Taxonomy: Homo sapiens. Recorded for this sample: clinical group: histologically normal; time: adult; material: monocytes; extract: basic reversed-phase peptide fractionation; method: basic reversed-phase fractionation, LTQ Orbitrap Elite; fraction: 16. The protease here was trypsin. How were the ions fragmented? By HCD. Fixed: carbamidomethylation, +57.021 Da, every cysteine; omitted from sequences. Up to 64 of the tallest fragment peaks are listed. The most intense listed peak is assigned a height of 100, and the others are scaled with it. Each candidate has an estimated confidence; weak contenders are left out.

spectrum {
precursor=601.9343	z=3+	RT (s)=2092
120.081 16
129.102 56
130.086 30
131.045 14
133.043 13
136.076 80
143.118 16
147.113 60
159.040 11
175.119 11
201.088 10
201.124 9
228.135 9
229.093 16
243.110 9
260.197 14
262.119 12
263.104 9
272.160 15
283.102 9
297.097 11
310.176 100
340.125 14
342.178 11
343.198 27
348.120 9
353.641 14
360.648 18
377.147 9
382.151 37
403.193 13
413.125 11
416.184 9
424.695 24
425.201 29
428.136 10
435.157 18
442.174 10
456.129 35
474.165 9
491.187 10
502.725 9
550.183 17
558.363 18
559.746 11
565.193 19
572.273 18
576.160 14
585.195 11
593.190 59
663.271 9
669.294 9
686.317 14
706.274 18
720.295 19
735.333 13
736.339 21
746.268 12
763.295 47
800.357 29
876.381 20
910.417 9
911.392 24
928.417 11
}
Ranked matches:
* [Carbamyl]-DCHHLGIQNNFDYK: 99%
Error: +0.9 ppm
Intensity explained: 69%
Protein's organism: Homo sapiens
Measured neutral mass: 1802.781 Da
Order not shown by the fragments: C2-H3
Labelled peaks: y(1) (147.113), y(2) (310.176), y(3) (425.201), y(4) (572.273), y(5) (686.317), y(6) (800.357), y(7) (928.417), b(1) (159.040), b(3) (456.129), b(4) (593.190), b(4)²⁺ (297.097), b(5) (706.274), b(5)²⁺ (353.641), b(6) (763.295), b(6)²⁺ (382.151), b(7) (876.381), b(8)²⁺ (502.725), b(9)²⁺ (559.746), y(1)-H2O (129.102), y(1)-NH3 (130.086), y(5)-NH3 (669.294), y(7)-NH3 (911.392), a(1) (131.045), a(3) (428.136), a(4) (565.193), internal NN (229.093), internal QN (243.110), internal NF (262.119), internal FD (263.104), internal NFD (377.147), internal CHH (435.157), internal NNFD (491.187), F immonium (120.081), C(cam) immonium (133.043), Y immonium (136.076)